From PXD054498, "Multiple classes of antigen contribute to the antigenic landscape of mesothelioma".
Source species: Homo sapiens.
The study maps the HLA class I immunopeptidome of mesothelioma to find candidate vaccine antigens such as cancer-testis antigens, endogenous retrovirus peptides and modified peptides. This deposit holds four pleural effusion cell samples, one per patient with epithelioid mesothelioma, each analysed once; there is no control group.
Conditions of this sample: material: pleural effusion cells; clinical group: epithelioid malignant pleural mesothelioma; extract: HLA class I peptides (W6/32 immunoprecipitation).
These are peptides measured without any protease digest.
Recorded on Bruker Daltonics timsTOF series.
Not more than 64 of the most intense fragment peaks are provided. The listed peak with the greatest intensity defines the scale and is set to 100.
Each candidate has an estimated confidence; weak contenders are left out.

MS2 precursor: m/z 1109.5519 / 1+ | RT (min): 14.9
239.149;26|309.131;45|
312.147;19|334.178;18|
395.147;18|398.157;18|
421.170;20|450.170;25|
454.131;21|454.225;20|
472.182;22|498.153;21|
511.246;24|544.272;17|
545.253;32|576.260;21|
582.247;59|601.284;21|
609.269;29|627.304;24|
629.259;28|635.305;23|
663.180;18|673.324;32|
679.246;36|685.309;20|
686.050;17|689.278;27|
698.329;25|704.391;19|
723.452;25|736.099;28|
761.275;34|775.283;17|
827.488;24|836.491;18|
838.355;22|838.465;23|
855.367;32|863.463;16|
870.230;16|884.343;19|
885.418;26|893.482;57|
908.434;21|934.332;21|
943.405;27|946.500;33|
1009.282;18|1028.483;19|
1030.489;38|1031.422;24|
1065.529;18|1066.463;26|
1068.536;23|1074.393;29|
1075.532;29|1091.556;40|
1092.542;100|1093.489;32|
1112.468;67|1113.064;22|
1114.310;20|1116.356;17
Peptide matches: {"SELQSQVRY": "90%"}
Mods: none; Monoisotopic mass: 1108.5513 Da; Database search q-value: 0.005; From protein: LIM and SH3 domain protein 1 (LASP1, Q14847); Protein positions: 78-86; Precursor neutral mass: 1108.545 Da
Peaks accounted for: 893.48 = y7, 545.25 = b5, 673.32 = b6, 635.31 = y5-NH3, 1091.56 = p-H2O, 1092.54 = p-NH3